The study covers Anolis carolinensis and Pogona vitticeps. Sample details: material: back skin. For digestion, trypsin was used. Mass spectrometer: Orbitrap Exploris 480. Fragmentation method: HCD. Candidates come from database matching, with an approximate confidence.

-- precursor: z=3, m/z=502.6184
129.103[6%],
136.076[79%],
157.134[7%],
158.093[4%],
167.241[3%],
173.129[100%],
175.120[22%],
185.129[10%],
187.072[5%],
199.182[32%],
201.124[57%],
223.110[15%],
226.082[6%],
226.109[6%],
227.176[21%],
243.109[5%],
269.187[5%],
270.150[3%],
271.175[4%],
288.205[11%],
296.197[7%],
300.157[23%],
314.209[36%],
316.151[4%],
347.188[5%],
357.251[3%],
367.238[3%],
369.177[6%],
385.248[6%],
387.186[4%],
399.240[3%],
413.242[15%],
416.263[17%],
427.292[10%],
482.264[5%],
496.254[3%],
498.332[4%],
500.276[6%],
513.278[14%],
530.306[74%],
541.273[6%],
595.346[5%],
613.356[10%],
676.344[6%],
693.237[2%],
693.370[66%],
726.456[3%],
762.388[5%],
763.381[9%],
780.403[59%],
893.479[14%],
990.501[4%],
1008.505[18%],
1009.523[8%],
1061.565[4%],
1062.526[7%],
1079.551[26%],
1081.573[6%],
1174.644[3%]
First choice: SLILADLSYNQLR, very high
Formula: C67H112N18O21
Precursor mass error: +5.6 ppm
Share of listed intensity explained: 88%
Cleavages seen: 11 of 12
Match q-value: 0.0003
Observed mass: 1504.833 Da
Residues whose order the peaks leave open: S1-L2
Annotation: 173.129 [a2]; 136.076 [imm Y]; 530.306 [y4]; 693.370 [y5]; 780.403 [y6]; 201.124 [b2]; 314.209 [b3]; 199.182 [int. LI-CO]; 1079.551 [y9]; 300.157 [int. LAD]; 175.120 [y1]; 227.176 [int. LI]; 1008.505 [y8]; 416.263 [y3]; 413.242 [int. ILAD]; 893.479 [y7]; 513.278 [y4-NH3]; 288.205 [y2]; 613.356 [b6]; 427.292 [b4]; 185.129 [int. LA]; 763.381 [y6-NH3]; 1062.526 [y9-NH3]; 296.197 [b3-H2O]; 157.134 [int. LA-CO]; 676.344 [y5-NH3]; 243.109 [int. NQ]; 762.388 [y6-H2O]; 347.188 [y5++]; 595.346 [b6-H2O]; 187.072 [int. AD]; 387.186 [int. ADLS]; 271.175 [y2-NH3]; 498.332 [b5]; 316.151 [int. DLS]; 158.093 [y1-NH3]; 990.501 [y8-H2O]; 399.240 [y3-NH3]